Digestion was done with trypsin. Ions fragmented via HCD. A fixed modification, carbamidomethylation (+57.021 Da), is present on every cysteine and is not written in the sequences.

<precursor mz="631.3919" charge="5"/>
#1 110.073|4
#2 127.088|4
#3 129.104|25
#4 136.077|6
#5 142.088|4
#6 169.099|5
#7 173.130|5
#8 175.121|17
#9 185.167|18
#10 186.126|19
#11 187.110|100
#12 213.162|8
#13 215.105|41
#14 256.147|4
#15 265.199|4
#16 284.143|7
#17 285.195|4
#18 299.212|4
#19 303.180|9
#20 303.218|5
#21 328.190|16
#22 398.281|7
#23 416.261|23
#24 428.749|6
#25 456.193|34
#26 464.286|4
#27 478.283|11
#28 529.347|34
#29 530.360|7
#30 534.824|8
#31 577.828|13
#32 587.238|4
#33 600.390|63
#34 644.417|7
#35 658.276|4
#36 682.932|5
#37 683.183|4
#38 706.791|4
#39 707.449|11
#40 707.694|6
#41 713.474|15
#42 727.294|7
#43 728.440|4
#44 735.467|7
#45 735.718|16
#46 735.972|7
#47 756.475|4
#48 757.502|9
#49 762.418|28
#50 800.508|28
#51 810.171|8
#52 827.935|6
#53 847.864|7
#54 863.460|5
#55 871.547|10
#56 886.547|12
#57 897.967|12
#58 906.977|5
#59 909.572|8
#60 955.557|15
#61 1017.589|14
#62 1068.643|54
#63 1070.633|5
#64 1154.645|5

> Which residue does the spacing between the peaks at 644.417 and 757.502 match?
The match is leucine or isoleucine (L/I): gap 113.085, residue mass 113.084.

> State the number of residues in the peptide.
It contains 26 residues.

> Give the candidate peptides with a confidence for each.
DVIVGKIYFLLVRIKIKHMEIDIIKR (almost certain)

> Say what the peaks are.
175.121 is y(1); 303.218 is y(2); 265.199 is y(4) 2+; 644.417 is y(5); 757.502 is y(6); 886.547 is y(7); 1017.589 is y(8); 1154.645 is y(9); 577.828 is y(9) 2+; 706.791 is y(17) 3+; 810.171 is y(19) 3+; 847.864 is y(20) 3+; 909.572 is y(22) 3+; 215.105 is b(2); 328.190 is b(3); 756.475 is b(19) 3+; 707.449 is b(7)-H2O; 187.110 is a(2); 285.195 is int VGK; 299.212 is int GKI; 398.281 is int IVGK; 110.073 is imm(H); 136.077 is imm(Y)

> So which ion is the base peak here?
The signal at m/z 187.110 corresponds to a(2), namely the first 2 residues (DV), charge 1+, minus CO.

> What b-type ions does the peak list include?
b2, b3 and b19.

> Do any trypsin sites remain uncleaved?
Cleavage did not occur after K6, R13, K15, K17 and K25; the total is 5.